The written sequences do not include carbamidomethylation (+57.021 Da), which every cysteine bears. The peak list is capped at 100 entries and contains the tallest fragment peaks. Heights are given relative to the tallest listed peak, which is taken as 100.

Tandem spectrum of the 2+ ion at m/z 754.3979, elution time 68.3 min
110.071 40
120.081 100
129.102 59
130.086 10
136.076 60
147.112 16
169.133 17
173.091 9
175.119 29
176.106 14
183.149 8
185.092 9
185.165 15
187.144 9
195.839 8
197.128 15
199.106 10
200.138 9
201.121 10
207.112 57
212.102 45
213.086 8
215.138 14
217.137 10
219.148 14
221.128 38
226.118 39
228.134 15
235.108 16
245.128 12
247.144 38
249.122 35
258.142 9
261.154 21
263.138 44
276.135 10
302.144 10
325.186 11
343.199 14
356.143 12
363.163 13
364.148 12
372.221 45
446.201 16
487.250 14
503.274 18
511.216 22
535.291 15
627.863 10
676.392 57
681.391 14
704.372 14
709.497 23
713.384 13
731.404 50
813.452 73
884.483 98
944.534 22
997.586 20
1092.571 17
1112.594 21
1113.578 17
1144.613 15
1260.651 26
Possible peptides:
1. FTFDIAHTSLLSR: 0.99
Modifications: none
Monoisotopic mass: 1506.7831 Da
Mass error: -1.2 ppm
Explained intensity: 36%
Bond coverage: 7 of 12
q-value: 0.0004
Protein match: Phosphoglycerate mutase (PGAM2, A0A7M7RBA5)
Residues: 50-62
Species: Apis mellifera
Order not fixed by the main ion series: F1-T2, T8-S12
Fragment ions: 175.12 y1, 676.39 y6, 813.45 y7, 884.48 y8, 997.59 y9, 1112.59 y10, 249.12 b2, 511.22 b4, 245.13 y2-NH3, 221.13 a2, 364.15 TFD internal, 110.07 Imm-H, 120.08 Imm-F

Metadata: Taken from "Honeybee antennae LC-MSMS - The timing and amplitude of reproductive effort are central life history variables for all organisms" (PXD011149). Derived from Apis mellifera. The study asks why honey bees selected for royal jelly production raise far more queens, focusing on sensory differences in nurse bees. Antennal proteomes of nurse bees from unselected Italian bees and royal jelly bees (3 colonies each) were compared by label-free quantification. The peptides come from proteins digested with trypsin. Recorded on Q Exactive.